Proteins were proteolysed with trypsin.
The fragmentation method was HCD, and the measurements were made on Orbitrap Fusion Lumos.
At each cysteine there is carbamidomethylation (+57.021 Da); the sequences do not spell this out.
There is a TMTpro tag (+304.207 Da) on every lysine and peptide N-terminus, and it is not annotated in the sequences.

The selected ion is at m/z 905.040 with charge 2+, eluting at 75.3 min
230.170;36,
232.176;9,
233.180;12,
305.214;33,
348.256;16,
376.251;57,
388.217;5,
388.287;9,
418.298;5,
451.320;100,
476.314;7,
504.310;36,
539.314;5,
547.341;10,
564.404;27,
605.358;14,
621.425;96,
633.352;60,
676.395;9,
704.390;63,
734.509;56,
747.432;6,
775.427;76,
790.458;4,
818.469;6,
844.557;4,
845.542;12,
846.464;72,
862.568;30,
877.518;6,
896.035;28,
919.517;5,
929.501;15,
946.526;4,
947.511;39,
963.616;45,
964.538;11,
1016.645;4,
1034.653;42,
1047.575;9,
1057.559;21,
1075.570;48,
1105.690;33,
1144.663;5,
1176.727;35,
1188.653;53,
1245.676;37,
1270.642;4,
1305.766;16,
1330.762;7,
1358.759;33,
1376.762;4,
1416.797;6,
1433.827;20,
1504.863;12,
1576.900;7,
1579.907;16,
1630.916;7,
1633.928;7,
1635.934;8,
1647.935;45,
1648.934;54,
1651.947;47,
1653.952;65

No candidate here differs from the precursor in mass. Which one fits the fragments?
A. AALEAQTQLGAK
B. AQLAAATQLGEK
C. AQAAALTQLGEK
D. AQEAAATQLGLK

Candidate D. The number of matched b and y ions is 4 for A, 6 for B, 6 for C and 22 for D.

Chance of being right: 99%
Annotated peaks:
intact tag: 305.214
a1: 348.256
b1: 376.251
y1: 451.320
a2: 476.314
b2: 504.310
y2: 564.404
a3: 605.358
y3: 621.425
b3: 633.352
a4: 676.395
b4: 704.390
y4: 734.509
a5: 747.432
b5: 775.427
a6: 818.469
y5-NH3: 845.542
b6: 846.464
y5: 862.568
prec-H2O++: 896.035
a7: 919.517
b7-H2O: 929.501
b7: 947.511
y6: 963.616
y7-H2O: 1016.645
y7: 1034.653
a8: 1047.575
b8-H2O: 1057.559
b8: 1075.570
y8: 1105.690
y9: 1176.727
b9: 1188.653
b10: 1245.676
y10: 1305.766
a11: 1330.762
b11: 1358.759
y11-NH3: 1416.797
y11: 1433.827